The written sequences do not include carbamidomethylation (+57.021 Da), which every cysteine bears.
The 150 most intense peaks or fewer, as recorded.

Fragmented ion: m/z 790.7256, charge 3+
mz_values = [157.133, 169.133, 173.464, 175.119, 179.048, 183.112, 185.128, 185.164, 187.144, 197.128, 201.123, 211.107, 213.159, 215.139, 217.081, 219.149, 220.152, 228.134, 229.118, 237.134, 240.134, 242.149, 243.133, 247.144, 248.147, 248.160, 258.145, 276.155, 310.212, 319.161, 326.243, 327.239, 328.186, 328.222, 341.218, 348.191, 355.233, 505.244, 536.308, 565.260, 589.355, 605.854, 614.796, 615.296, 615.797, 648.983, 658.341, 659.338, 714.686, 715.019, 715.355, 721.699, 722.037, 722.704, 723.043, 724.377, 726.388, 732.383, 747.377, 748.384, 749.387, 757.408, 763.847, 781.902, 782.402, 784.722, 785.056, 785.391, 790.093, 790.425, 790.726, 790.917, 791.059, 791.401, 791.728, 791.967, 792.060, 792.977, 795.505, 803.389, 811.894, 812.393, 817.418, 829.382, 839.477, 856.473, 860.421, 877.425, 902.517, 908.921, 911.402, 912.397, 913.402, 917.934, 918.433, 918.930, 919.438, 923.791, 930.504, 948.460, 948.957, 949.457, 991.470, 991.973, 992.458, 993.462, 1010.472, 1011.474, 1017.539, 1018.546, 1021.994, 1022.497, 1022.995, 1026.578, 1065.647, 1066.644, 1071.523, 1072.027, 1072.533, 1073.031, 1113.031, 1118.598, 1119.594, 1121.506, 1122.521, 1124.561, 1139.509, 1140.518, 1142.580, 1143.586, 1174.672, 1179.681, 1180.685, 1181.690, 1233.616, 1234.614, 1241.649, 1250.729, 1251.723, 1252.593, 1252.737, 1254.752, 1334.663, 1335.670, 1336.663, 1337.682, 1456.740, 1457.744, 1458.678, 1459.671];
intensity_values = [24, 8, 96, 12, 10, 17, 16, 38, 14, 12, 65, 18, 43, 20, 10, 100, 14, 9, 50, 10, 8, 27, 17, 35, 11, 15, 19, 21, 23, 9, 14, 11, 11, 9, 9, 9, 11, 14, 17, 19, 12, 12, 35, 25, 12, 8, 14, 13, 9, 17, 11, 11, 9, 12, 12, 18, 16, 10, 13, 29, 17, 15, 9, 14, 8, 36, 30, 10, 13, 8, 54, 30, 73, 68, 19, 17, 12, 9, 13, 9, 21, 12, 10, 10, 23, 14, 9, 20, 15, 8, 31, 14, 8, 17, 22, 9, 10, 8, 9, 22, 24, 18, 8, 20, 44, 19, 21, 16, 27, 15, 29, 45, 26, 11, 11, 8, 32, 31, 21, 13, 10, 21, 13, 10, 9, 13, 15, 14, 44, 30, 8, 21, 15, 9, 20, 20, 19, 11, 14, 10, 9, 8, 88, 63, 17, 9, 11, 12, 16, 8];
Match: EVVFGIRPEDVHDEPDFIEK - 99%
Modifications: none | Elemental formula: C107H160N26O35 | Calculated mass: 2369.1539 Da | Matched intensity: 40% | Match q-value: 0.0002
Ion assignments:
201.123: a2
211.107: b2-H2O
229.118: b2
258.145: y2-H2O
276.155: y2
328.186: b3
536.308: y4
565.260: y9 2+
614.796: y10 2+
615.296: y10 2+ 13C
615.797: y10 2+ 13C2
714.686: y18 3+
715.019: y18 3+ 13C
715.355: y18 3+ 13C2
747.377: b13 2+
748.384: y6
749.387: y6 13C
784.722: precursor-H2O 3+
785.056: precursor-H2O 3+ 13C
785.391: precursor-H2O 3+ 13C2
790.726: precursor 3+
791.059: precursor 3+ 13C
803.389: b14-NH3 2+
811.894: b14 2+
812.393: b14 2+ 13C
860.421: b15 2+
877.425: y7
908.921: b16-H2O 2+
917.934: b16 2+
918.433: b16 2+ 13C
918.930: b16 2+ 13C2
919.438: b16 2+ 13C3
948.460: y16 2+
948.957: y16 2+ 13C
949.457: y16 2+ 13C2
991.470: b17 2+
992.458: y8
993.462: y8 13C
1021.994: y17 2+
1022.497: y17 2+ 13C
1022.995: y17 2+ 13C2
1071.523: y18 2+
1072.027: y18 2+ 13C
1072.533: y18 2+ 13C2
1073.031: y18 2+ 13C3
1124.561: b10-H2O
1142.580: b10
1143.586: b10 13C
1241.649: b11

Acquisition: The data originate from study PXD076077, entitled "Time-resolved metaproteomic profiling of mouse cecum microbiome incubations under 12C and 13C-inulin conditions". Protein digestion was performed with trypsin. MS2 spectra: HCD, acquired on Orbitrap Fusion.